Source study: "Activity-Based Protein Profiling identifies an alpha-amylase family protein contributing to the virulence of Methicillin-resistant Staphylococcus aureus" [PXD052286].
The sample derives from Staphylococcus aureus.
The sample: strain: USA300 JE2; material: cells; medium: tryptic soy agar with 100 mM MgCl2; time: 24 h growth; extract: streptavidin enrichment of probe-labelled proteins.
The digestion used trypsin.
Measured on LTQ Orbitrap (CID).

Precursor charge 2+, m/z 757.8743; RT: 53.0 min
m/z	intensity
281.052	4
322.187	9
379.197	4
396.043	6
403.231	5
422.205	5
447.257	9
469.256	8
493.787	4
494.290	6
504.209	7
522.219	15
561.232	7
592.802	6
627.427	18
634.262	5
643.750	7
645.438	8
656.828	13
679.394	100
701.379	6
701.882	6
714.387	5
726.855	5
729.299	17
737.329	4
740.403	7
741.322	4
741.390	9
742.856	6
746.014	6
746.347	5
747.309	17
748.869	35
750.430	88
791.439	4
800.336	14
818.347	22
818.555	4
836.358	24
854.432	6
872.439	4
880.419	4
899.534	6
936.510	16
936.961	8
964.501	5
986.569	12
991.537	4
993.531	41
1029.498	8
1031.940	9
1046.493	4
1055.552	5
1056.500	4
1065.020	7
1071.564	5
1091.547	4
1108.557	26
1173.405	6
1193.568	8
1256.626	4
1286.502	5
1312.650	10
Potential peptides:
1. TTGFDGWAPLFFR - 99%
Modifications: none | Molecular formula: C74H99N17O18 | Share of listed intensity explained: 61% | Bonds covered: 8 of 12 | Source protein: Putative 2-hydroxyacid dehydrogenase SAV2305 (SAV2305, Q99RW8) | Position in protein: 127-139 | Species: Staphylococcus aureus | Stretches of unproven order: G3-F4, P9-L10, F12-R13
Ions assigned: 679.394 -> y5, 750.430 -> y6, 993.531 -> y8, 748.869 -> precursor-18^2+, 1108.557 -> y9, 836.358 -> b8, 818.347 -> b8-18, 747.309 -> b7-18, 936.510 -> y7, 522.219 -> b5, 656.828 -> y11^2+, 1312.650 -> y11, 322.187 -> y2, 1193.568 -> b11, 469.256 -> y3, 504.209 -> b5-18, 561.232 -> b6-18, 1046.493 -> b10